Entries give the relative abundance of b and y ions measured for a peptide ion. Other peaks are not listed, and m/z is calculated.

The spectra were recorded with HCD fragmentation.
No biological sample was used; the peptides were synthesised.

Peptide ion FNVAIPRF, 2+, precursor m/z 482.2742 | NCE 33
'816.473','21' (y7); '702.430','60' (y6)
'603.361','100' (y5); '532.324','48' (y4)
'419.240','43' (y3); '361.187','9' (b3)
'262.119','72' (b2); '166.086','20' (y1)

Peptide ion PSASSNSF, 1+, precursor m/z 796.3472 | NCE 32
'631.268','57' (b7); '544.236','72' (b6)
'343.161','100' (b4); '256.129','62' (b3)
'253.118','43' (y2); '185.092','61' (b2)

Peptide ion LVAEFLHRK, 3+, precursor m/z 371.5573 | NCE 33
'900.505','18' (y7); '829.468','34' (y6)
'700.425','90' (y5); '553.357','82' (y4)
'500.290','6' (y8(2+)); '450.756','38' (y7(2+))
'440.273','100' (y3); '415.238','17' (y6(2+))
'350.716','43' (y5(2+)); '303.214','25' (y2)
'284.197','4' (b3); '277.182','15' (y4(2+))
'220.640','13' (y3(2+)); '213.160','10' (b2)
'147.113','11' (y1)

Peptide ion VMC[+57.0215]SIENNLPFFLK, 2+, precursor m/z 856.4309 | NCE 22
'1565.749','6' (b13); '1481.746','18' (y12)
'1452.665','6' (b12); '1321.715','31' (y11)
'1305.597','5' (b11); '1234.683','16' (y10)
'1121.599','68' (y9); '1061.475','38' (b9)
'992.556','31' (y8); '948.391','7' (b8)
'878.513','13' (y7); '834.348','3' (b7)
'806.897','16' (y13(2+)); '764.471','12' (y6)
'741.376','80' (y12(2+)); '720.305','9' (b6)
'651.386','100' (y5); '591.263','14' (b5)
'554.334','4' (y4); '478.179','9' (b4)
'407.265','14' (y3); '391.147','21' (b3)
'260.197','18' (y2); '231.116','11' (b2)
'147.113','13' (y1)

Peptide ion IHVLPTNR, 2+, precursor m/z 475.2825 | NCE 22
'699.415','100' (y6); '600.346','47' (y5)
'487.262','42' (y4); '463.303','18' (b4)
'418.741','74' (y7(2+)); '350.219','48' (b3)
'251.150','88' (b2)

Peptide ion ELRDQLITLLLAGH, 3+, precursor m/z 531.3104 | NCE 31
'1082.620','12' (b9); '969.536','23' (b8)
'868.489','28' (b7); '837.519','6' (y8)
'755.405','100' (b6); '724.435','67' (y7)
'642.321','48' (b5); '623.388','22' (y6)
'510.303','76' (y5); '485.272','18' (b8(2+))
'397.219','57' (y4); '378.206','10' (b6(2+))
'284.135','45' (y3); '213.098','48' (y2)
'156.077','59' (y1)

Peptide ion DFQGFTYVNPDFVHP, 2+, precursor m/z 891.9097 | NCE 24
'1392.658','29' (y12); '1335.637','10' (y11)
'1188.568','88' (y10); '1087.521','63' (y9)
'1072.473','14' (b9); '958.430','21' (b8)
'924.457','63' (y8); '859.362','14' (b7)
'834.396','5' (y14(2+)); '825.389','100' (y7)
'760.862','24' (y13(2+)); '711.346','84' (y6)
'696.299','24' (b6); '668.322','5' (y11(2+))
'614.293','7' (y5); '595.251','28' (b5)
'499.266','8' (y4); '448.183','49' (b4)
'391.161','21' (b3); '352.198','4' (y3)
'263.103','21' (b2); '253.130','21' (y2)
'116.071','3' (y1)